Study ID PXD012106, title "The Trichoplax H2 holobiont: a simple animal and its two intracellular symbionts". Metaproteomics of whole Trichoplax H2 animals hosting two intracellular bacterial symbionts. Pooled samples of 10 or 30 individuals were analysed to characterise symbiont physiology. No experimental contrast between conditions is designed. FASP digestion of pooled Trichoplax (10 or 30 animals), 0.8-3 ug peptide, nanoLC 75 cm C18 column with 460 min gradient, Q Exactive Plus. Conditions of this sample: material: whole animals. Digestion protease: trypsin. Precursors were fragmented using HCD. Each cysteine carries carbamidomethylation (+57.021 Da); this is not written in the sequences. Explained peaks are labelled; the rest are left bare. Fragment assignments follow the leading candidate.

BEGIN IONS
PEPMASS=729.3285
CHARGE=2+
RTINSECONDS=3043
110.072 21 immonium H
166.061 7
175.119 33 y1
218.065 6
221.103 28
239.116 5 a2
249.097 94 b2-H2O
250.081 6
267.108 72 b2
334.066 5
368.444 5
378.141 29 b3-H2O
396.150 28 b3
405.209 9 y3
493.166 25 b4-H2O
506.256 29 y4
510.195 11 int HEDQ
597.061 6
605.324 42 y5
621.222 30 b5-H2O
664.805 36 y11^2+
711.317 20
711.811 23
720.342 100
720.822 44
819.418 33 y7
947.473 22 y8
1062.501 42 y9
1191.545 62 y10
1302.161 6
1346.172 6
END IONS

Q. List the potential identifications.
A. EHEDQVDVTTER
Confidence: 99%
Other possibilities: none

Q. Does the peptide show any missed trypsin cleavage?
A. Missed sites: 0.

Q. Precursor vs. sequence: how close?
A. theoretical_mz=729.3288; error=-0.4 ppm.

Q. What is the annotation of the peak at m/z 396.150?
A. Peak m/z 396.150 -> b3: the first 3 residues (EHE), charge 1+.

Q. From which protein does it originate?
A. F-actin-capping protein subunit alpha (TRIADDRAFT_23547, B3RV08, Trichoplax adhaerens), residues 214 to 225.